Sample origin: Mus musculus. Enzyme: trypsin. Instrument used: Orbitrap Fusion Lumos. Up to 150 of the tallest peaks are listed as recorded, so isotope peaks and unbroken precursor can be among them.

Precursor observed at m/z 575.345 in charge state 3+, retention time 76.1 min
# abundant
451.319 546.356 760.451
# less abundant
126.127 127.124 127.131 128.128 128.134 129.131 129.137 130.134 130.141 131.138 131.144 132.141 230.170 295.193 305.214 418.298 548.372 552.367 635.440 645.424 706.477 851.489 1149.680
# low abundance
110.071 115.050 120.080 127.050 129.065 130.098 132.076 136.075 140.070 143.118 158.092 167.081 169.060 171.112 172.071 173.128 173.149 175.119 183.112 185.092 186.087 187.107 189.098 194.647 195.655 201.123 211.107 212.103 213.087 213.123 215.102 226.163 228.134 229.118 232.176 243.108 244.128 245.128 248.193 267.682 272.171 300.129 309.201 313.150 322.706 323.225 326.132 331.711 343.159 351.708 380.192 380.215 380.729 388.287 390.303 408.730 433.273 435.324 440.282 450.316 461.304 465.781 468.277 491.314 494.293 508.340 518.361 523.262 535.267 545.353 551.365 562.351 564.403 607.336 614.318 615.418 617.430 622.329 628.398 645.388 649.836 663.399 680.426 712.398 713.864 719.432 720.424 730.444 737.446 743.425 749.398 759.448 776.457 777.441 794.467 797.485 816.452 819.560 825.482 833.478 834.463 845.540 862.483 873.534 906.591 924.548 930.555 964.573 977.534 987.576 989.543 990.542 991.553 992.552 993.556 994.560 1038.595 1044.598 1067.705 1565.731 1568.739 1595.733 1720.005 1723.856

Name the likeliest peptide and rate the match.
{"(tmtpro)-IQVDIGGGQTK(tmtpro)": 0.99}

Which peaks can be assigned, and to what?
- 451.32: y1
- 226.16: y1++
- 552.37: y2
- 680.43: y3
- 737.45: y4
- 794.47: y5
- 851.49: y6
- 964.57: y7
- 418.30: b1
- 546.36: b2
- 645.42: b3
- 760.45: b4
- 873.53: b5
- 930.56: b6
- 987.58: b7
- 1044.60: b8
- 267.68: y2-H2O++
- 663.40: y3-NH3
- 331.71: y3-H2O++
- 719.43: y4-H2O
- 720.42: y4-NH3
- 776.46: y5-H2O
- 777.44: y5-NH3
- 833.48: y6-H2O
- 834.46: y6-NH3
- 628.40: b3-NH3
- 743.43: b4-NH3
- 390.30: a1
- 518.36: a2
- 617.43: a3
- 845.54: a5
- 115.05: internal GG
- 143.12: internal IG-CO
- 158.09: internal GQ-CO
- 171.11: internal IG
- 172.07: internal GGG
- 186.09: internal GQ
- 187.11: internal VD-CO
- 201.12: internal DI-CO
- 215.10: internal VD
- 228.13: internal QV
- 229.12: internal DI
- 243.11: internal GGQ
- 300.13: internal GGGQ
- 343.16: internal QVD
- 305.21: intact tag
- 126.13: tag reporter
- 127.12: tag reporter
- 127.13: tag reporter
- 128.13: tag reporter
- 128.13: tag reporter
- 129.13: tag reporter
- 129.14: tag reporter
- 130.13: tag reporter
- 130.14: tag reporter
- 131.14: tag reporter
- 131.14: tag reporter
- 132.14: tag reporter

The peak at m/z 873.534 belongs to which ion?
The m/z 873.534 peak is b5, meaning the first 5 residues (IQVDI), charge 1+.

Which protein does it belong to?
Endoplasmic reticulum chaperone BiP (Hspa5, P20029), residues 129 to 139.

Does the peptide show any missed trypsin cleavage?
There are none.

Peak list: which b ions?
b1, b2, b3, b4, b5, b6, b7 and b8.